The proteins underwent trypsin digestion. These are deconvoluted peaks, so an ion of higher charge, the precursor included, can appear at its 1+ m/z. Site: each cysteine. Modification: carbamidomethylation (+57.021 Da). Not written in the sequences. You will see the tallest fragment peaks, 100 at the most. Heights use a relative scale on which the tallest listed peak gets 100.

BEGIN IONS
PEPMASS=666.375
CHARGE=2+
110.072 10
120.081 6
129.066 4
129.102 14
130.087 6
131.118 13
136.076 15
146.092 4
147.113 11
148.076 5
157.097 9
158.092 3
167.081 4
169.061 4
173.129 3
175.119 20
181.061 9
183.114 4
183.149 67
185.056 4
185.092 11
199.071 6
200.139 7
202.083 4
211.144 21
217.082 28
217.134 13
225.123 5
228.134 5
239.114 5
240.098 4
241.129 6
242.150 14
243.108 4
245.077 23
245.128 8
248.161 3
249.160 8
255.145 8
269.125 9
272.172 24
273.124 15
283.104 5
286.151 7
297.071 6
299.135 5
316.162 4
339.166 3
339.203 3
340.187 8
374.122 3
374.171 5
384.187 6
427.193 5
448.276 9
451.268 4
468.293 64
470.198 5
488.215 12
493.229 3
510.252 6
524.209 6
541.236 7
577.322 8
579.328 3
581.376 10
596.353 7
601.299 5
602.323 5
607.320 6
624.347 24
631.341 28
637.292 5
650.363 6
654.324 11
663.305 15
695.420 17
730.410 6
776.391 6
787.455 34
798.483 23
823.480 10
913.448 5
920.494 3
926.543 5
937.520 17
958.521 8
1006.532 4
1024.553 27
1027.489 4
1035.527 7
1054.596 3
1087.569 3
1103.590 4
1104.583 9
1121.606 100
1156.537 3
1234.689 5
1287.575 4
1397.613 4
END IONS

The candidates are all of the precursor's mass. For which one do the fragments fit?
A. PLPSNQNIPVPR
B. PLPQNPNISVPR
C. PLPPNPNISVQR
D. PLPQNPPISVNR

A: PLPSNQNIPVPR. How many b and y ions does each candidate match? 11 for A, 6 for B, 5 for C and 5 for D.

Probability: 99%
Identified fragments: y(1)-NH3 = 158.09, y(1) = 175.12, a(2) = 183.15, b(2) = 211.14, y(2)-NH3 = 255.15, y(2) = 272.17, internal-PSN = 299.14, internal-PSNQ = 427.19, y(4)-NH3 = 451.27, y(4) = 468.29, internal-PSNQN = 541.24, y(5) = 581.38, internal-PSNQNI = 654.32, y(6) = 695.42, y(7) = 823.48, y(8)-NH3 = 920.49, y(8) = 937.52, y(9) = 1024.55, y(10)-H2O = 1103.59, y(10)-NH3 = 1104.58, y(10) = 1121.61, y(11) = 1234.69